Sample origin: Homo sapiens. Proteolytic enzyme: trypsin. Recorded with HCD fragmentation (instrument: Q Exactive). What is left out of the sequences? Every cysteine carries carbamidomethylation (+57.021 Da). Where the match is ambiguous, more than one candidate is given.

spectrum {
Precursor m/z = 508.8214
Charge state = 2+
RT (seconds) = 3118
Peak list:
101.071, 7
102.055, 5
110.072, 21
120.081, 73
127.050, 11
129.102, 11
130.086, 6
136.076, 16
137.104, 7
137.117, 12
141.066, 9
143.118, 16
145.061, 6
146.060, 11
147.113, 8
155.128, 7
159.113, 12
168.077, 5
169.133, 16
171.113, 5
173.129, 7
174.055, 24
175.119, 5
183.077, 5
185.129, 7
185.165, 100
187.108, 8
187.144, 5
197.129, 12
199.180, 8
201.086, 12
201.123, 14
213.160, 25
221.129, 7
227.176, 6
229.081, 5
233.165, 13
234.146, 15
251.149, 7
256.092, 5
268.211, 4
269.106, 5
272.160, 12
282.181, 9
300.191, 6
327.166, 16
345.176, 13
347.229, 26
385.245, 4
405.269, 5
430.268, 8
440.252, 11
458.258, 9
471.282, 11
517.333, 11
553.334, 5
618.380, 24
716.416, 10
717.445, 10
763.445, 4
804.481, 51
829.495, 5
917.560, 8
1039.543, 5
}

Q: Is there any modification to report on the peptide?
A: No reportable modification.

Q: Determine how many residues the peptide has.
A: Its length is 10 residues.

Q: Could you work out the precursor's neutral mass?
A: 1015.628 Da, obtained as 2 × (m/z − 1.00728).

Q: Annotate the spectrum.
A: y1 147.113, y2 234.146, y3 347.229, y5 517.333, y6 618.380, y7 717.445, y8 804.481, y9 917.560, b2 213.160, b3 300.191, y1-H2O 129.102, y1-NH3 130.086, b3-H2O 282.181, a2 185.165, int(TGI) 272.160, int(SVTG) 345.176, int(TGIL) 385.245

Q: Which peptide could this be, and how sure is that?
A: VLSVTGILSK - 99%